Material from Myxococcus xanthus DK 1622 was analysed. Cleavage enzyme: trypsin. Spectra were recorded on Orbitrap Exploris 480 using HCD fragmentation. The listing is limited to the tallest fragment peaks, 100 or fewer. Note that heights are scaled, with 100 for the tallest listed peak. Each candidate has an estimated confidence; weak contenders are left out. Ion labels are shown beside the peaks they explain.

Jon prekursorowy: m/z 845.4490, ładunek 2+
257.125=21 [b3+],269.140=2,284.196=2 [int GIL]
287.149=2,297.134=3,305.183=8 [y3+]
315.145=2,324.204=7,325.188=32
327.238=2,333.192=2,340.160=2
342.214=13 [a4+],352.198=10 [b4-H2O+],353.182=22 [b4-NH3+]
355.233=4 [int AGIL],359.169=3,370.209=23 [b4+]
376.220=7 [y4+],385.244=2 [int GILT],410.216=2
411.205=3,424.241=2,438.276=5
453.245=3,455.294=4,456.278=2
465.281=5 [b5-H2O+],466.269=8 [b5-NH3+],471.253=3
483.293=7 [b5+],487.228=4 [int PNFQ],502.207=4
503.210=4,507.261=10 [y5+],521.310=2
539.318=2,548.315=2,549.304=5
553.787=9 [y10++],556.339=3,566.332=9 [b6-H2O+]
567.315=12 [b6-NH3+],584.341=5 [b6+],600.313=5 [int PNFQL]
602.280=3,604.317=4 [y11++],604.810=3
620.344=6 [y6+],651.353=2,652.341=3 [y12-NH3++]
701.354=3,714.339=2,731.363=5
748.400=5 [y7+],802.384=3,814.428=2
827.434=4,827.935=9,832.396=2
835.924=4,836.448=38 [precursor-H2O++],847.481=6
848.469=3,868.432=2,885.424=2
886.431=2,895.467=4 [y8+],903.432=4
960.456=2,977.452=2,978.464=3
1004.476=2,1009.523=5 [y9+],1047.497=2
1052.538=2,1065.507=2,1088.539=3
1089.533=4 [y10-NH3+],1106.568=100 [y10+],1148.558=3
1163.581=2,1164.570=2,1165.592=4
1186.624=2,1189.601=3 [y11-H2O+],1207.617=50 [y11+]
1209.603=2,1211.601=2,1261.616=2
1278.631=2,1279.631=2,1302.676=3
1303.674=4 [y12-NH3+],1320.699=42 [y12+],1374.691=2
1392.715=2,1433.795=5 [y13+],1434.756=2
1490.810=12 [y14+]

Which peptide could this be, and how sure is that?
  QAGILTPNFQLMATGK | high, 90%

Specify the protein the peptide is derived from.
D-alanine-D-alanine ligase family protein (MXAN_4097, Q1D4Z8), residues 464 to 479.